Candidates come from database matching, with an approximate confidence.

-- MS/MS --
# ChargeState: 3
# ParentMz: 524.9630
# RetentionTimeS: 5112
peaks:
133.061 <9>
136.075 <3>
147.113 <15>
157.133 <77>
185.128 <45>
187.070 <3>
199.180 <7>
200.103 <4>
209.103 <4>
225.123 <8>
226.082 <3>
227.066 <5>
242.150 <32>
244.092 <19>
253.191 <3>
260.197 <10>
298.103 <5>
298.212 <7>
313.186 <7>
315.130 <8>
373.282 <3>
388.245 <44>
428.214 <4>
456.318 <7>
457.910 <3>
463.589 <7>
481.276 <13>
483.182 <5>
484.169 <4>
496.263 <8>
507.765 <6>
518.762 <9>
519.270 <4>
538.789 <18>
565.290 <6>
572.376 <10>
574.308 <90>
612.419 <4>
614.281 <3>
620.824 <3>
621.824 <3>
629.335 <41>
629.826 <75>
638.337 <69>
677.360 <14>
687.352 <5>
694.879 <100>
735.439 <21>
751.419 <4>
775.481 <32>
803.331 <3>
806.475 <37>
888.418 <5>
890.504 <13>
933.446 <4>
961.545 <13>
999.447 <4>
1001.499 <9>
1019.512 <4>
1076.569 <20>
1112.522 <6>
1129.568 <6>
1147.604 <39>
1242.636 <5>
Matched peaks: 136.08 is immonium Y; 147.11 is y1; 157.13 is a2; 185.13 is b2; 187.07 is int AD; 200.10 is int QA; 242.15 is int LQ; 260.20 is y2; 298.21 is b3; 313.19 is int LQA; 388.25 is y6(2+); 428.21 is int LQAD; 456.32 is y4; 463.59 is y12(3+); 481.28 is y8(2+); 538.79 is y9(2+); 574.31 is y10(2+); 612.42 is y5; 629.34 is y11-18(2+); 629.83 is y11-17(2+); 638.34 is y11(2+); 694.88 is y12(2+); 751.42 is y13(2+); 775.48 is y6; 890.50 is y7; 961.55 is y8; 1076.57 is y9; 1147.60 is y10
Top candidate: ALLQADADYRPVLK (prob. 0.99)
Calculated mass: 1571.8671 Da | Precursor error: +0.0 ppm | Backbone bonds with an ion: 12 of 13 | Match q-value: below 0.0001 | Protein's organism: Enterocloster citroniae | Order not fixed by the main ion series: P11-V12
Likely co-fragmented peptide: DQAYAQLLK [z=2] - 244.09 is b2; 315.13 is b3; 373.28 is y3; 572.38 is y5; 735.44 is y6; 806.48 is y7

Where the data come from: Recorded for this sample: material: cell lysate; treatment: vehicle (DMSO); time: 4 h. Digested with trypsin. Run on Orbitrap Fusion.